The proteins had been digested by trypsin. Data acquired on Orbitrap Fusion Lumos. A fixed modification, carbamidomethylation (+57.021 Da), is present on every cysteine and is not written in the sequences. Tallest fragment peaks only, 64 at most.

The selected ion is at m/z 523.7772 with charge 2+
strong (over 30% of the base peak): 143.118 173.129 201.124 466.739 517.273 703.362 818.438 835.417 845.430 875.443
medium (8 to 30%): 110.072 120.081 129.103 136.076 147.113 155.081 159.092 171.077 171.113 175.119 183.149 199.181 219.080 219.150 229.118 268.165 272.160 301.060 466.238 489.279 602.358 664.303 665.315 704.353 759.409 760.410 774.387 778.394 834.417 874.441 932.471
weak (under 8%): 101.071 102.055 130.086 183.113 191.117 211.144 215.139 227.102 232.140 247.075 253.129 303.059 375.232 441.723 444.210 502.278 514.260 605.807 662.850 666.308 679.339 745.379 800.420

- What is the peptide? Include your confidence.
  - DLDTLNSIR, 90%

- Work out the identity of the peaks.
  175.119 = y1 +R, 375.232 = y3 +SI, 489.279 = y4 +N, 602.358 = y5 +L, 818.438 = y7 +DT, 229.118 = b2 +DL, 800.420 = y7-H2O, 201.124 = a2, 444.210 = int DTLN
Probably co-isolated: SLAAWGVEGR/2 at m/z 523.27, with 232.140 = y2, 272.160 = b3, 517.273 = y5, 774.387 = y7, 845.430 = y8